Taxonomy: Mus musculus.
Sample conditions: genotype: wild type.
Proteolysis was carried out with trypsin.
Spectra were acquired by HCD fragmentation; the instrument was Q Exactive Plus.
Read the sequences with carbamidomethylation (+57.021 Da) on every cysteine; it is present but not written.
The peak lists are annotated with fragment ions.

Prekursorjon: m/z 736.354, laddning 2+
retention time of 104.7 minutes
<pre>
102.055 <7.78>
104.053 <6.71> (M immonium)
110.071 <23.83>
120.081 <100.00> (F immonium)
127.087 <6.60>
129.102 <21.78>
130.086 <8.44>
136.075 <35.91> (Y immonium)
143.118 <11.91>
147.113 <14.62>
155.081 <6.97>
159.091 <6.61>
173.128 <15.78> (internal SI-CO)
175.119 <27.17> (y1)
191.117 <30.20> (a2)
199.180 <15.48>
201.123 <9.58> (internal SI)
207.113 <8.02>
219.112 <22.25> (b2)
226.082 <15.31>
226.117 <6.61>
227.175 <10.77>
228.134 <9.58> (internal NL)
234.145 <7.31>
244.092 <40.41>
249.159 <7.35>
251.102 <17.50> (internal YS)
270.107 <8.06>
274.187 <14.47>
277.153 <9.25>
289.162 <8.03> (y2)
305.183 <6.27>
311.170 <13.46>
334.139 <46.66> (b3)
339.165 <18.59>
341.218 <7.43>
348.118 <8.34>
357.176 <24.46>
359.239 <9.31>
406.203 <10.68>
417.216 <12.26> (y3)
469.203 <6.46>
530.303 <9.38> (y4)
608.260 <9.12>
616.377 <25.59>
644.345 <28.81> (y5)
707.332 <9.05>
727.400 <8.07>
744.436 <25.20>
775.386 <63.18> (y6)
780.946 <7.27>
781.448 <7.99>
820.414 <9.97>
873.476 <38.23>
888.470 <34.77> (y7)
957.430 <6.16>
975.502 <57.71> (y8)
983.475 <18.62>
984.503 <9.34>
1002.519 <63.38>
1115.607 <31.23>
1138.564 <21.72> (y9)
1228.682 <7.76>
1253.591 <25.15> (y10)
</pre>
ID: FAN(+0.98)YSIMNLQNR
Match probability: 0.99
Modifications: deamidation on N3; Matched intensity: 48%; Bonds covered: 10 of 11; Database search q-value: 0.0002; Protein's organism: Mus musculus; Precursor neutral mass: 1470.693 Da